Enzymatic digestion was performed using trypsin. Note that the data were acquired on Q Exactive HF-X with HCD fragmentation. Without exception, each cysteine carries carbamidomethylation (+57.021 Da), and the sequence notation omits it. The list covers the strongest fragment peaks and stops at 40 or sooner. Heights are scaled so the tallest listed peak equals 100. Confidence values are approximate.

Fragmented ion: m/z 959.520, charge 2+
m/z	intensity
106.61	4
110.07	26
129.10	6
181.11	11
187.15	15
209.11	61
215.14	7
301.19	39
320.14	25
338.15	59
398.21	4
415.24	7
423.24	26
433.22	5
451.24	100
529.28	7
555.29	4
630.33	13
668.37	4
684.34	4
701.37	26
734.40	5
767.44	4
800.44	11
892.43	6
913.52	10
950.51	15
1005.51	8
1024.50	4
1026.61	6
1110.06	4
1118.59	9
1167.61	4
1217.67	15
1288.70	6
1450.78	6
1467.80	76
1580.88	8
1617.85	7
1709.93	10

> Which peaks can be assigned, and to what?
H immonium 110.07; y1-H2O 129.10; a2 181.11; b2 209.11; y3 301.19; b3-H2O 320.14; b3 338.15; y4-NH3 398.21; y4 415.24; a4 423.24; b4-H2O 433.22; b4 451.24; y5 529.28; internal PTNEI 555.29; y6 630.33; internal PTNEIL 668.37; y7-NH3 684.34; y7 701.37; y14++ 734.40; y8 800.44; b8 892.43; y9 913.52; precursor-H2O++ 950.51; b9 1005.51; y10 1026.61; b10 1118.59; b11 1217.67; b12 1288.70; y14-NH3 1450.78; y14 1467.80; y15 1580.88; b15 1617.85; y16 1709.93

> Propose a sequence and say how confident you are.
HAEIPTNEILVATNNPGK
Estimated probability: 0.99
Lower-ranked matches: none

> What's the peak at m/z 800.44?
m/z 800.44 is identified as y8, representing the last 8 residues (VATNNPGK), charge 1+.

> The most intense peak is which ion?
The identity of the m/z 451.24 peak is b4: the first 4 residues (HAEI), charge 1+.

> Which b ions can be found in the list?
b2, b3, b4, b8, b9, b10, b11, b12 and b15.

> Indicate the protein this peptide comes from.
Multifunctional fusion protein (rph, A0AAW9JSX9, Carnobacterium maltaromaticum), residues 247 to 264.